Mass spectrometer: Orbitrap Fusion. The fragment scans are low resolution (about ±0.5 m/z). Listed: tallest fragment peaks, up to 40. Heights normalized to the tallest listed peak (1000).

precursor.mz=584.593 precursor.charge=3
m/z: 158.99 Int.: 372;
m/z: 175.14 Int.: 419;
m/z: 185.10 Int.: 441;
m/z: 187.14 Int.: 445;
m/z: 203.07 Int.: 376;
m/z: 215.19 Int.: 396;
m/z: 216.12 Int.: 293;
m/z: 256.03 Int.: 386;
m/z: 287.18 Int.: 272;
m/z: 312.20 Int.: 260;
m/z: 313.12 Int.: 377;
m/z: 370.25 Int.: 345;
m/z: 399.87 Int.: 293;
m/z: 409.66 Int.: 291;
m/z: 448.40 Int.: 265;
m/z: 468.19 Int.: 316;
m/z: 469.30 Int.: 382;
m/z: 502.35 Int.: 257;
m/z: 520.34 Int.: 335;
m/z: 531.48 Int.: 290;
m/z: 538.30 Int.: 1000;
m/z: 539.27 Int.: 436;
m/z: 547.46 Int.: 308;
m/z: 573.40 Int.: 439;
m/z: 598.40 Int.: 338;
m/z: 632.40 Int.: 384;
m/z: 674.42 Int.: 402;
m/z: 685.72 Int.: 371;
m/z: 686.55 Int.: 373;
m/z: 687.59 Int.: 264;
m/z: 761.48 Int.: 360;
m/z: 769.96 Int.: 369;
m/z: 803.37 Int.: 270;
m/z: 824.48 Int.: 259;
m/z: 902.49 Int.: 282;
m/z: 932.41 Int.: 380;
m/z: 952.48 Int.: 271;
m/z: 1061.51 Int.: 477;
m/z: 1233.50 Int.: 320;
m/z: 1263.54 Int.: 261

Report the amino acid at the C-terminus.
Valine, written V.

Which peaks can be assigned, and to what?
{"312.20": "y3 +GHV", "538.30": "y5 +PE", "674.42": "y6 +K(+8)", "803.37": "y7 +E", "932.41": "y8 +E", "1061.51": "y9 +E", "531.48": "y9(2+)", "1263.54": "y11 +AM", "632.40": "y11(2+)", "158.99": "b2 +GT", "539.27": "y5 iso1"}

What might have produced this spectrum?
GTDSQAMEEEK(+8)PEGHV - 0.99